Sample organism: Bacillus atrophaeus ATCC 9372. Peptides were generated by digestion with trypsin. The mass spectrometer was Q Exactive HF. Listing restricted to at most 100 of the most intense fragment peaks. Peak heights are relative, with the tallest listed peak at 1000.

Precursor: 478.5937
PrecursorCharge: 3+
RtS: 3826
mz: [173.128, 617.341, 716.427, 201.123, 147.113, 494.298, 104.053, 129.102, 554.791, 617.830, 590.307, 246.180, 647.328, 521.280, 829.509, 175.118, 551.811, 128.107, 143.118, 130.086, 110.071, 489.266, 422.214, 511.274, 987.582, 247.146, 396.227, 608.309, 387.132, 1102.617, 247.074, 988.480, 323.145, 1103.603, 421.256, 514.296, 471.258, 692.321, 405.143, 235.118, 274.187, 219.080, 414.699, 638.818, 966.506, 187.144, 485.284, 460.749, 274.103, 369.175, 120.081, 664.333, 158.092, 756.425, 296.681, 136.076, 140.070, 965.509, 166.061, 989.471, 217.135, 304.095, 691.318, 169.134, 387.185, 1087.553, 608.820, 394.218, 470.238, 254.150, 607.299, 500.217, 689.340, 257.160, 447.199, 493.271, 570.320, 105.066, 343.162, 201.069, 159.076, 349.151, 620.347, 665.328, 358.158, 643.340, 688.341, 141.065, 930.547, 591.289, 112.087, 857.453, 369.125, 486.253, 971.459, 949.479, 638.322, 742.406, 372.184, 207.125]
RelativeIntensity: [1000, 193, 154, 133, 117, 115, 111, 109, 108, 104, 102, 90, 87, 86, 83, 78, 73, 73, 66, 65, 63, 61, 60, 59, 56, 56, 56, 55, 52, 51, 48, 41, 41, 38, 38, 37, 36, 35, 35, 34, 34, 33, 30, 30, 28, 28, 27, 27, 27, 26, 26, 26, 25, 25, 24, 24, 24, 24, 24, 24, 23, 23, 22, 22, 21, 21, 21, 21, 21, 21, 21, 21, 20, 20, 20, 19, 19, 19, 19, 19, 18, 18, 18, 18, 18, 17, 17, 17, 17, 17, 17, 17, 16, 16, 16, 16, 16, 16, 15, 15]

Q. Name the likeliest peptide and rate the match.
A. SIMDGTIVKNEVK [99%]

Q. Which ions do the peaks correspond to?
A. 147.113 [y1] | 246.180 [y2] | 489.266 [y4] | 716.427 [y6] | 829.509 [y7] | 930.547 [y8] | 987.582 [y9] | 494.298 [y9(2+)] | 1102.617 [y10] | 551.811 [y10(2+)] | 617.341 [y11(2+)] | 201.123 [b2] | 447.199 [b4] | 129.102 [y1-18] | 130.086 [y1-17] | 471.258 [y4-18] | 485.284 [y9-18(2+)] | 608.820 [y11-17(2+)] | 521.280 [b10-18(2+)] | 173.128 [a2] | 141.065 [internal-GT-18] | 159.076 [internal-GT] | 219.080 [internal-MD-28] | 247.074 [internal-MD] | 274.103 [internal-DGT] | 304.095 [internal-MDG] | 343.162 [internal-NEV] | 372.184 [internal-KNE] | 387.185 [internal-DGTI] | 405.143 [internal-MDGT] | 104.053 [imm. M]

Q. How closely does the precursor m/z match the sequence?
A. We calculate m/z 478.5938, so the error is -0.2 ppm.

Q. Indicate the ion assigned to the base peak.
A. At m/z 173.128: a2, corresponding to the first 2 residues (SI), charge 1+, minus CO.

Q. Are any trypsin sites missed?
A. The number of missed sites is 1: after K9.

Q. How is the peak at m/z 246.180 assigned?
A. The ion at m/z 246.180 is y2, corresponding to the last 2 residues (VK), charge 1+.